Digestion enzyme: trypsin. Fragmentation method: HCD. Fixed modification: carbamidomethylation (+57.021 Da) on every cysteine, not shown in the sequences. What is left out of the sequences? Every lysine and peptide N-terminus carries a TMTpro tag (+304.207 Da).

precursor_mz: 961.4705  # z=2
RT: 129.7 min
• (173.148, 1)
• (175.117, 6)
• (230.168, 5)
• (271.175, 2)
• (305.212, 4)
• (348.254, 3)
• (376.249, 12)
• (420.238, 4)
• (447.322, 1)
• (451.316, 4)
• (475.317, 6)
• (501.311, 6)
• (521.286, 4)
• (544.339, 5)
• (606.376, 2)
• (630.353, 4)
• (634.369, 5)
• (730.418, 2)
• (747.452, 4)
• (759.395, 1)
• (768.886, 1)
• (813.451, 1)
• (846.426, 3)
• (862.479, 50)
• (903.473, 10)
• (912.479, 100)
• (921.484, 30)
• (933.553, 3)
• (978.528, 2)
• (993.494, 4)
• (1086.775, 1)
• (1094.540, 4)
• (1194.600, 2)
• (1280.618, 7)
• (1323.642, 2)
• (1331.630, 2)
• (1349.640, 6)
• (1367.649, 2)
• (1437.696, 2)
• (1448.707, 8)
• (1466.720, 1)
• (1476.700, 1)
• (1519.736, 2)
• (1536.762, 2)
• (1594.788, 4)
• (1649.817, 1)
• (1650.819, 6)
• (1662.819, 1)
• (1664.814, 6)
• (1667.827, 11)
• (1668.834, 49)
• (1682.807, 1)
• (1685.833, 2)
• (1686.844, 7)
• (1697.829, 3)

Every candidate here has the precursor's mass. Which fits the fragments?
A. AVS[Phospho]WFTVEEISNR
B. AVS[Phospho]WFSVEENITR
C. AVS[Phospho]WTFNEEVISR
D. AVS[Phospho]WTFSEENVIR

Choice D, AVS[Phospho]WTFSEENVIR.

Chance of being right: 0.99
Annotated peaks:
m/z 175.12: y1 +R
m/z 501.31: y4 +NVI
m/z 630.35: y5 +E
m/z 759.40: y6 +E
m/z 846.43: y7 +S
m/z 993.49: y8 +F
m/z 1094.54: y9 +T
m/z 1280.62: y10 +W
m/z 376.25: b1 +A
m/z 475.32: b2 +V
m/z 271.18: y2-NH3
m/z 1349.64: y11-H3PO4
m/z 1448.71: y12-H3PO4
m/z 544.34: b3-H3PO4
m/z 730.42: b4-H3PO4
m/z 978.53: b6-H3PO4
m/z 1194.60: b8-H3PO4
m/z 1323.64: b9-H3PO4
m/z 1437.70: b10-H3PO4
m/z 1536.76: b11-H3PO4
m/z 348.25: a1
m/z 447.32: a2
m/z 912.48: p-H3PO4^2
m/z 305.21: whole tag